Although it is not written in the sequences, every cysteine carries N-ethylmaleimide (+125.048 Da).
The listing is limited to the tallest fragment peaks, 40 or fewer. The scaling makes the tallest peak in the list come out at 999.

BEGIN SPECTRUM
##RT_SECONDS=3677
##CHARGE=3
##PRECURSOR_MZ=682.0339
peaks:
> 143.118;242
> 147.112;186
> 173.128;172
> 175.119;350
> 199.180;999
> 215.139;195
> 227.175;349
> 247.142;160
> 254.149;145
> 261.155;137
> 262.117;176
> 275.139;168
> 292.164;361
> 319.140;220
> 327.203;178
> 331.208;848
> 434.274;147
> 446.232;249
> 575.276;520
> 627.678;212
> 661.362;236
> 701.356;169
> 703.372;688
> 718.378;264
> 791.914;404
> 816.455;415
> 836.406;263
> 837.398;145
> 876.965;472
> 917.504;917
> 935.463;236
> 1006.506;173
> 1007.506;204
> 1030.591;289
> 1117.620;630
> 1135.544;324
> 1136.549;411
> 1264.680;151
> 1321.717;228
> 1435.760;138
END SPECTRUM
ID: YKGIFNGFSITLKEDGVR
Confidence: 0.99
Other possibilities: none found
Calculated monoisotopic mass: 2043.0789 Da; Error: +0.5 ppm; Explained intensity: 64%; Protein: Solute carrier family 25 member 3 (Slc25a3, P16036); Location: 94-111; Taxon: Rattus norvegicus; Observed mass: 2043.080 Da; Order not shown by the fragments: G3-I4, G16-V17
Peak labels: 917.504 -> y8 | 331.208 -> y3 | 703.372 -> y6 | 1117.620 -> y10 | 575.276 -> y5 | 876.965 -> y16(2+) | 816.455 -> y7 | 791.914 -> y14(2+) | 292.164 -> b2 | 175.119 -> y1 | 1030.591 -> y9 | 718.378 -> y13(2+) | 446.232 -> y4 | 661.362 -> y12(2+) | 1321.717 -> y12 | 319.140 -> int(FNG) | 627.678 -> y17(3+) | 215.139 -> int(IT) | 262.117 -> int(FN) | 275.139 -> b2-NH3 | 1264.680 -> y11 | 1435.760 -> y13

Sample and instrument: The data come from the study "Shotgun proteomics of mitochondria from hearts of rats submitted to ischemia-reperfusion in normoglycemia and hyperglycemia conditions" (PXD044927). Organism: Rattus norvegicus. Sample conditions: material: cardiac mitochondria; treatment: ex vivo ischemia-reperfusion; medium: hyperglycemic Krebs-Henseleit buffer. Enzyme: trypsin. The peptides were measured on Q Exactive HF.